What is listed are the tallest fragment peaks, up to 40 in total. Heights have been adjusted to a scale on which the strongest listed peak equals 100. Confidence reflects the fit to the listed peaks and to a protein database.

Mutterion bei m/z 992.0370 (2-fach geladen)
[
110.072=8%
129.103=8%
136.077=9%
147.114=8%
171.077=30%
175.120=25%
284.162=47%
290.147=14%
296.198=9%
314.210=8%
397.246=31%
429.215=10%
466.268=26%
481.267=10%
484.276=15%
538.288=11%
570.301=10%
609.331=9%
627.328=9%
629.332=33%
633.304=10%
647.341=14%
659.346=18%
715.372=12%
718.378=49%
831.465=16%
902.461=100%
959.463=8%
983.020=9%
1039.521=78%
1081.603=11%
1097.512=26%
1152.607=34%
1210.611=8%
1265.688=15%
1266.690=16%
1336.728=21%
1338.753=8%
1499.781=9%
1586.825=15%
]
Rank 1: [+42.0106]-QLLSYALIHPATTLEDR
Confidence in the match: high
Elemental formula: C89H143N23O28
Precursor mass error: +6.1 ppm
Cleavages seen: 11 of 16
Neutral mass: 1982.059 Da
Order not fixed by the main ion series: P10-E15
Annotated peaks:
110.072: H immonium
136.077: Y immonium
171.077: b1
175.120: y1
284.162: b2
290.147: y2
296.198: int. LLS-H2O
314.210: int. LLS
397.246: b3
466.268: b4-H2O
484.276: b4
629.332: b5-H2O
647.341: b5
718.378: b6
831.465: b7
902.461: y8
1039.521: y9
1081.603: b9
1152.607: y10
1265.688: y11
1266.690: y11 iso1
1336.728: y12
1499.781: y13
1586.825: y14

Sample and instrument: The specimen is from Homo sapiens. The proteins underwent trypsin digestion. Ion dissociation was performed by HCD.